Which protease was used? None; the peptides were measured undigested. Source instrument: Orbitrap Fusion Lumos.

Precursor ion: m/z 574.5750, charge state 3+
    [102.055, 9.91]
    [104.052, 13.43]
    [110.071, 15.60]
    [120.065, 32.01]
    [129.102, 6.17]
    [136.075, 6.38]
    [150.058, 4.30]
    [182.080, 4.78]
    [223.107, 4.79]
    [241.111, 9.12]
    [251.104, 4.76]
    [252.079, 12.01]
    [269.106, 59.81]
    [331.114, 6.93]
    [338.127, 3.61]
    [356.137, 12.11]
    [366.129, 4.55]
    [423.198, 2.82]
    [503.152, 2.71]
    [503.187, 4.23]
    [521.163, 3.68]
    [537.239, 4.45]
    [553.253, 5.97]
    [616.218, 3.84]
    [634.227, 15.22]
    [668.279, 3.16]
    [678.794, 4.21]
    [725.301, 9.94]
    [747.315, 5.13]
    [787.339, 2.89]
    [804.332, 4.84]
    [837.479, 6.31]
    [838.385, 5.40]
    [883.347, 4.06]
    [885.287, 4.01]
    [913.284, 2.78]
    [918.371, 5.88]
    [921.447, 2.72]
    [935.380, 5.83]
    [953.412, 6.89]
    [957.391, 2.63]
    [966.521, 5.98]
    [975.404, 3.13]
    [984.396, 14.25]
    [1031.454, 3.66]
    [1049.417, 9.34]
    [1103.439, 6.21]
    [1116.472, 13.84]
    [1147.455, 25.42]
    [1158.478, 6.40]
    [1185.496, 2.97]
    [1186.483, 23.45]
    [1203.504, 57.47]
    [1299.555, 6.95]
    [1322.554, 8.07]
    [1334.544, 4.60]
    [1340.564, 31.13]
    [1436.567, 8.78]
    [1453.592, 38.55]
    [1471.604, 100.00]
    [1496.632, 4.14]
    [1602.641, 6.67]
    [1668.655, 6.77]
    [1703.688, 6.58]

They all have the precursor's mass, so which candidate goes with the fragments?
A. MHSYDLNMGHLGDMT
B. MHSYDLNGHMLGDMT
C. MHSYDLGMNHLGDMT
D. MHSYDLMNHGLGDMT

(C)

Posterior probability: 0.99
Annotated peaks: y1-H2O at 102.06; immonium M at 104.05; immonium H at 110.07; y1 at 120.07; immonium Y at 136.08; a2 at 241.11; y2 at 251.10; b2 at 269.11; b3-H2O at 338.13; b3 at 356.14; y3 at 366.13; internal HLGD at 423.20; internal HSYD at 503.19; b5-H2O at 616.22; b5 at 634.23; b12++ at 678.79; b6 at 747.32; y7 at 787.34; b7 at 804.33; y8 at 918.37; b8 at 935.38; y9-H2O at 957.39; y9 at 975.40; b9 at 1049.42; a10 at 1158.48; y11-H2O at 1185.50; b10 at 1186.48; y11 at 1203.50; b11 at 1299.56; y13-NH3 at 1436.57; y13 at 1453.59; b13 at 1471.60; b14 at 1602.64